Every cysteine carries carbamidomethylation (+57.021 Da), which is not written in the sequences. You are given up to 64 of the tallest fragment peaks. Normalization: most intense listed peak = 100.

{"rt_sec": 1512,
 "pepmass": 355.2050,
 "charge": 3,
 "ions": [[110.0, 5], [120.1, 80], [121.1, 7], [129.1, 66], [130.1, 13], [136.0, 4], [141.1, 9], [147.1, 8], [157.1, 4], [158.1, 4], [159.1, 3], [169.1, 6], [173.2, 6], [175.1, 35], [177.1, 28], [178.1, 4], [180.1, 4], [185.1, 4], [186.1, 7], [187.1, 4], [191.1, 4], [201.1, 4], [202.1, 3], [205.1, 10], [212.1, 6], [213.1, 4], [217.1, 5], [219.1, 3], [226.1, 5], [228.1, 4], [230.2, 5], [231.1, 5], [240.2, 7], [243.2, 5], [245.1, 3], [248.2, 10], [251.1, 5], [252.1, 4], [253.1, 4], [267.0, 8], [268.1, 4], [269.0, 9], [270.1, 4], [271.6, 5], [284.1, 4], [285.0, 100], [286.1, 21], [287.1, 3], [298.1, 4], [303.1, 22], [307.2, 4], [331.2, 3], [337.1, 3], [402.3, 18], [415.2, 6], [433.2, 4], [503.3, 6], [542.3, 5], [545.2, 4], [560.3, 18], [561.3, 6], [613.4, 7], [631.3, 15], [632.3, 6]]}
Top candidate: ERFASRGLK - almost certain
Modifications: none
Chemical formula: C46H78N16O13
Precursor error: -0.2 ppm
Explained intensity: 31%
Bonds covered: 3 of 8
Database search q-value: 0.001
Organism: Escherichia coli
Observed mass: 1062.593 Da
Order not fixed by the main ion series: E1-F3, S5-L8
Peak annotations: y1+ at 147.1, y5+ at 560.3, y6+ at 631.3, b3+ at 433.2, y1-H2O+ at 129.1, b2-NH3+ or b7+++ at 269.0, immonium F at 120.1, y5+ iso1 at 561.3, y6+ iso1 at 632.3

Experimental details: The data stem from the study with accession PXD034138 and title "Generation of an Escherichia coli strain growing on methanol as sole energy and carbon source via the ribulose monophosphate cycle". The analysed material came from Escherichia coli. Experimental condition: material: cells. Enzyme used for proteolysis: trypsin. Acquisition instrument: Orbitrap Fusion Lumos. Fragment masses are of low resolution, good to about 0.5 m/z.